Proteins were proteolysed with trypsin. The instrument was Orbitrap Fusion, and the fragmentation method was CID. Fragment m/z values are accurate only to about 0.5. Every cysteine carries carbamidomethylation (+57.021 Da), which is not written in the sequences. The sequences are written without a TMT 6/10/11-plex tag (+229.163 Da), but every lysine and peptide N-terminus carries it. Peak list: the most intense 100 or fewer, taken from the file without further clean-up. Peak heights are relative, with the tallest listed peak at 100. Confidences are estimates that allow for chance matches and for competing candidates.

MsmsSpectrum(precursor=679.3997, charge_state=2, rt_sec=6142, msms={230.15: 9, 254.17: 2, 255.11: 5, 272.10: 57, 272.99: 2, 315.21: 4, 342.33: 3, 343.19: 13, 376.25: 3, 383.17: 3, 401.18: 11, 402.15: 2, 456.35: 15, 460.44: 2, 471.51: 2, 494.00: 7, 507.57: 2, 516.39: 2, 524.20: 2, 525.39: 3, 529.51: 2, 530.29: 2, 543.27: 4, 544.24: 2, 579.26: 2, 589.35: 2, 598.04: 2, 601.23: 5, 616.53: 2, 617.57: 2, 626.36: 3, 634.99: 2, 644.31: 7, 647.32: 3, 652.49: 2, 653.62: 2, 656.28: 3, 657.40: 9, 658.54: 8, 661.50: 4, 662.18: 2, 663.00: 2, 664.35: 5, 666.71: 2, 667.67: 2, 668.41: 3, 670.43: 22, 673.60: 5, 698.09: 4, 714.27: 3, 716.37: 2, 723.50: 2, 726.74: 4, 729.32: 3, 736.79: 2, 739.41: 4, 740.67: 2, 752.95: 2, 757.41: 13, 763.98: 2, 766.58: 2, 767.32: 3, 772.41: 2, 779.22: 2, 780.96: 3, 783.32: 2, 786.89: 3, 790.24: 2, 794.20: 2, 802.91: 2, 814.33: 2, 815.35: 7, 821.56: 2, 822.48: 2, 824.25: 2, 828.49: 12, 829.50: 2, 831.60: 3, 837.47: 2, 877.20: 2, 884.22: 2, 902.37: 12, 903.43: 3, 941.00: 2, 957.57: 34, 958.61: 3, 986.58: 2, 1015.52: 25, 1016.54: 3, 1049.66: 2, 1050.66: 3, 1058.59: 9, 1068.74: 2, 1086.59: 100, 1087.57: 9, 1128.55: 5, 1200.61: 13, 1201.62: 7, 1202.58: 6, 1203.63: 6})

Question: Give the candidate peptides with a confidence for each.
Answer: LLSTLAEEPR (confidence 0.99)

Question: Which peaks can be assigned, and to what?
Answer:
- y2-H2O, 254.17
- y2-NH3, 255.11
- y2, 272.10
- a1, 315.21
- b1, 343.19
- y3-H2O, 383.17
- y3, 401.18
- y3 iso1, 402.15
- b2, 456.35
- b3-H2O, 525.39
- y4, 530.29
- b3, 543.27
- y5, 601.23
- b4-H2O, 626.36
- b4, 644.31
- precursor-H2O^2, 670.43
- y6, 714.27
- b5-H2O, 739.41
- b5, 757.41
- y7, 815.35
- b6, 828.49
- b6 iso1, 829.50
- y8, 902.37
- y8 iso1, 903.43
- b7, 957.57
- b7 iso1, 958.61
- y9, 1015.52
- y9 iso1, 1016.54
- a8, 1058.59
- b8, 1086.59
- b8 iso1, 1087.57

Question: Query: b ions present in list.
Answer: b1, b2, b3, b4, b5, b6, b7 and b8.